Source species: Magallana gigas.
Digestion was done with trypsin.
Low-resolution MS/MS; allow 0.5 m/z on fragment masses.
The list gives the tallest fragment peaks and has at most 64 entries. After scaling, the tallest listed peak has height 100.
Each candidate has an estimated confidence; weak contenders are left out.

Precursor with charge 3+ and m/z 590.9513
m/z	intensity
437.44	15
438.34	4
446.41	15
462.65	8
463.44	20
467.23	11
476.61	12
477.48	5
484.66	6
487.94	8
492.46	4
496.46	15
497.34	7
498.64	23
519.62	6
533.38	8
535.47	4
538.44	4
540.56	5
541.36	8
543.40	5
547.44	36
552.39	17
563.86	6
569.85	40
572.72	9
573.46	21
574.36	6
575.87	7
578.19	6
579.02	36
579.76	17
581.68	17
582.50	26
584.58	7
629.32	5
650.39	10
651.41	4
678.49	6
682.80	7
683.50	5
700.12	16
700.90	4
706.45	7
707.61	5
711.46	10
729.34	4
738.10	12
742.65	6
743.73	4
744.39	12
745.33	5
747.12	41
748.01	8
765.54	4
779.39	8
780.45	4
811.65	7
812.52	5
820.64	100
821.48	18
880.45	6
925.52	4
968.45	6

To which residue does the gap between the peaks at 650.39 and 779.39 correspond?
The separation is 129.00, consistent with glutamate (E) at residue mass 129.04.

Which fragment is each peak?
650.39 (y5) | 779.39 (y6 +E) | 880.45 (y7 +T) | 476.61 (y8 2+ +A) | 496.46 (b5) | 706.45 (b7 +PI) | 446.41 (b9 2+ +NA) | 747.12 (b14 2+) | 498.64 (b14 3+) | 547.44 (b15 3+ +M[Oxidation]) | 437.44 (b9-H2O 2+) | 487.94 (b10-H2O 2+) | 738.10 (b14-H2O 2+) | 820.64 (b8 or b15 2+) | 497.34 (b5 isotope) | 651.41 (y5 isotope) | 780.45 (y6 isotope)

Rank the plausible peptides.
HAESAPINATENEKM[Oxidation]L (0.98)

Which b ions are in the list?
b5, b7, b9, b14 and b15.

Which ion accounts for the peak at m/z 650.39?
The identity of the m/z 650.39 peak is y5: the last 5 residues (NEKML), charge 1+.

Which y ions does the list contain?
y5, y6, y7 and y8.

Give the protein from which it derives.
Sodium-dependent phosphate transport protein 2B (CGI_10019440, K1RQV0), residues 632 to 647; the same sequence is also encoded elsewhere (other genes: 4).